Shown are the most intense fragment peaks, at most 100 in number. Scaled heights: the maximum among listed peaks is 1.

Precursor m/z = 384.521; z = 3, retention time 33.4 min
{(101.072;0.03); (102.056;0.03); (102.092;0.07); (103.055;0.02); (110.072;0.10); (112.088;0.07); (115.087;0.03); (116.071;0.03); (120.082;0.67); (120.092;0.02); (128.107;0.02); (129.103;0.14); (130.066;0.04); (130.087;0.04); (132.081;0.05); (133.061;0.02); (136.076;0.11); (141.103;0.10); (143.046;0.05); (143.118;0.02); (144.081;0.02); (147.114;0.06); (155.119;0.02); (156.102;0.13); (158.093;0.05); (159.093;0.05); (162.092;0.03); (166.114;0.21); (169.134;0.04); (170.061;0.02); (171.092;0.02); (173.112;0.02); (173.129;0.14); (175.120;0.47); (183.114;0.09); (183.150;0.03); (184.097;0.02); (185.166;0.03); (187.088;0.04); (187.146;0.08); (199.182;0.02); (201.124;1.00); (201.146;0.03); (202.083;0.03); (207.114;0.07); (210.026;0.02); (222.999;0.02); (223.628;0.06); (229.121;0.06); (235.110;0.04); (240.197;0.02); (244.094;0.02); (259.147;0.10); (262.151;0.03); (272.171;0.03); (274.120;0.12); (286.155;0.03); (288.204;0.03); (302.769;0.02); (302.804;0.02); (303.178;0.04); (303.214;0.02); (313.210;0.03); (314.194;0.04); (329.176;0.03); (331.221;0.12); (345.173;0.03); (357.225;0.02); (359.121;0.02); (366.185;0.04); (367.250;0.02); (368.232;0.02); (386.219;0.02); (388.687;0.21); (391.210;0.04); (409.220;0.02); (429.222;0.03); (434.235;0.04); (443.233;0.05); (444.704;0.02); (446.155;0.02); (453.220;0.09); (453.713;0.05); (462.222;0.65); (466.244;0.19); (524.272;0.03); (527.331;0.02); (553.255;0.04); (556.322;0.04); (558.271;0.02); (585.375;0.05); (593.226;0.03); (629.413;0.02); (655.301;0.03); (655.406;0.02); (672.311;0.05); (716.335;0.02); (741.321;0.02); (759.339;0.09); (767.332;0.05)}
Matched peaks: 175.120 = y1 | 331.221 = y2 | 166.114 = y2^2 | 223.628 = y3^2 | 345.173 = y5^2 | 388.687 = y6^2 | 462.222 = y7^2 | 229.121 = b2 | 158.093 = y1-NH3 | 313.210 = y2-H2O | 314.194 = y2-NH3 | 429.222 = y3-NH3 | 558.271 = y4-NH3 | 672.311 = y5-NH3 | 759.339 = y6-NH3 | 453.220 = y7-H2O^2 | 453.713 = y7-NH3^2 | 201.124 = a2 | 202.083 = SN internal | 207.114 = FS-CO internal | 235.110 = FS internal | 244.094 = NE internal | 359.121 = NED internal | 446.155 = SNED internal | 102.056 = imm(E) | 112.088 = imm(R-NH3) | 120.082 = imm(F)
Possible identities: {"DIFSNEDRR": "near certain, 99%"}
Modified residues: none
Molecular formula: C47H74N16O18
Calculated monoisotopic mass: 1150.5367 Da
Explained intensity: 57%
Cleavages seen: 6 of 8
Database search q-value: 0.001
Neutral mass: 1150.541 Da
Order taken from the database: D1-I2, N5-E6

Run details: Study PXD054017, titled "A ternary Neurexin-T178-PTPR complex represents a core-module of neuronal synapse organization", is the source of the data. Species listed for the study: Mus musculus and Rattus norvegicus. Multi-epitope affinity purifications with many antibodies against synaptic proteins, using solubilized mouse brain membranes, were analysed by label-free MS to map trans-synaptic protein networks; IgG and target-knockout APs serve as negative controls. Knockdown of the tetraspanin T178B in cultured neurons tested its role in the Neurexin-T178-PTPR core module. Digestion: trypsin. Tandem mass spectra were obtained by HCD.